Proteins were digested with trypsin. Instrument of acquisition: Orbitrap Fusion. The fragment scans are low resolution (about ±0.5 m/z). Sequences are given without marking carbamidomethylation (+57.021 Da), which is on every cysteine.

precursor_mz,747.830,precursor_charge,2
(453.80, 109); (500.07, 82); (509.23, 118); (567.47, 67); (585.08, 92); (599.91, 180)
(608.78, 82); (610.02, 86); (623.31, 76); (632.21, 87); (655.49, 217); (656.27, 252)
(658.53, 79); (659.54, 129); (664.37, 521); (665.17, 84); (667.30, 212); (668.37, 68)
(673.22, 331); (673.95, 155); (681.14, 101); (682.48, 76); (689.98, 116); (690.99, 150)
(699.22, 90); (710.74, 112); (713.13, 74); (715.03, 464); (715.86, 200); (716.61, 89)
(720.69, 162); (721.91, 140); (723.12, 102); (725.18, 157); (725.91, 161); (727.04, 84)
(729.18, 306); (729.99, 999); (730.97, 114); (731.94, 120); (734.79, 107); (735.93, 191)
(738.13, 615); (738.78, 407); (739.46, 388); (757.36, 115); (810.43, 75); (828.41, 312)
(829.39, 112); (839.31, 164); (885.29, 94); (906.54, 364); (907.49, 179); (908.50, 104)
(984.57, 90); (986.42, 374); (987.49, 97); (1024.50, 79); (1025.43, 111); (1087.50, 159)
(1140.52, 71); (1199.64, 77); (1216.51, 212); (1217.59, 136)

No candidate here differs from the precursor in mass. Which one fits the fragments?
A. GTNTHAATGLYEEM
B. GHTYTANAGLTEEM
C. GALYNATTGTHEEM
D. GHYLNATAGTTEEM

Option D: GHYLNATAGTTEEM.

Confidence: 99%
Peak identities: 738.13 y7; 738.78 parent-H2O 2+; 986.42 b10; 673.22 b13 2+; 828.41 b8; 656.27 b6; 667.30 y6; 1216.51 b12; 839.31 y8; 1087.50 b11; 1217.59 b12 isotope; 509.23 y4; 757.36 b7; 829.39 b8 isotope; 987.49 b10 isotope; 885.29 b9; 1024.50 y10; 1199.64 b12-NH3; 810.43 b8-H2O; 668.37 y6 isotope